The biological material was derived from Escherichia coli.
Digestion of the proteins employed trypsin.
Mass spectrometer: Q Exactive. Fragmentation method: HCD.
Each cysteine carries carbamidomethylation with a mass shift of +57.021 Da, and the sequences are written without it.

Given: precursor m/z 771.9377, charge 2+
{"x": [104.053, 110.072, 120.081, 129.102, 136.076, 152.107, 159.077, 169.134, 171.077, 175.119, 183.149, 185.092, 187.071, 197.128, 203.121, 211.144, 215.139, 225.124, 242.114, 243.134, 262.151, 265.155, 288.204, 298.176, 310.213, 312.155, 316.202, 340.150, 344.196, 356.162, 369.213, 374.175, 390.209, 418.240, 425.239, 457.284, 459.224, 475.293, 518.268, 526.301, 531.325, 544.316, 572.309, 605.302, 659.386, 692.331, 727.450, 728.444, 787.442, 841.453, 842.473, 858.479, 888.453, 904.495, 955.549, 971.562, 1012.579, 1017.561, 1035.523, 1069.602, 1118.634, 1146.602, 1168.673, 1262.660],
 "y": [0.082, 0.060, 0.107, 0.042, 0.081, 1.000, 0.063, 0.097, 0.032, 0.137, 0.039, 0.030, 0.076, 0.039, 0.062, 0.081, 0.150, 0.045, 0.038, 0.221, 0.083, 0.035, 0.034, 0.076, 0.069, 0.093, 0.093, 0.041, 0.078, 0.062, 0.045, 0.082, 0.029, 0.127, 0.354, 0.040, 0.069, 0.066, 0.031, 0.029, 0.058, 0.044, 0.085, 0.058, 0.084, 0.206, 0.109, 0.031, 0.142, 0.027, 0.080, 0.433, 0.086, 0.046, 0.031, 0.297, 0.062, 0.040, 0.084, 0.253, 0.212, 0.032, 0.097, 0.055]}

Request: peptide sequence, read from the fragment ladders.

Precursor (2+) at m/z 771.9377: neutral mass 1541.861 Da.

The y series is read from the C-terminus and starts from water plus a proton (19.018):
y1 175.119: +156.101 = R
y2 262.151: +87.032 = S
y? 418.240: +156.089 = tentatively R, or G + V, order unknown
y? 531.325: +113.085 = L/I
y? 659.386: +128.061 = Q
y? 787.442: +128.056 = Q
y? 858.479: +71.037 = A
y? 971.562: +113.083 = L/I
y? 1118.634: +147.072 = F
Whole peptide (MH+) minus the last y ion: 424.23 = an unread stretch

Stepping through the b ions from the N-terminus, beginning from a proton (1.007):
b? 425.239: +424.232 = an unread stretch
b? 572.309: +147.070 = F

Reading, N- to C-terminus: <gap 424.232>FLAQQL<gap 156.089>SR (unresolved stretches are given as masses). Each L may be isoleucine.

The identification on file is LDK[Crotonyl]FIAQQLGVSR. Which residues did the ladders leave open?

- LDK[Crotonyl]: calculated 424.232, observed 424.232
- GV: calculated 156.090, observed 156.089
Peptide mass: 1541.857 Da (calculated).

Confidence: 0.99
Assigned peaks:
y8: 858.479
b3: 425.239
y9: 971.562
y10: 1118.634
y7: 787.442
y1: 175.119
y4: 418.240
imm F: 120.081
b4: 572.309
y6: 659.386
y2: 262.151
y3-17: 344.196
int DK[Crotonyl]F: 459.224
y5: 531.325
a4: 544.316
int K[Crotonyl]FI: 457.284
y8-17: 841.453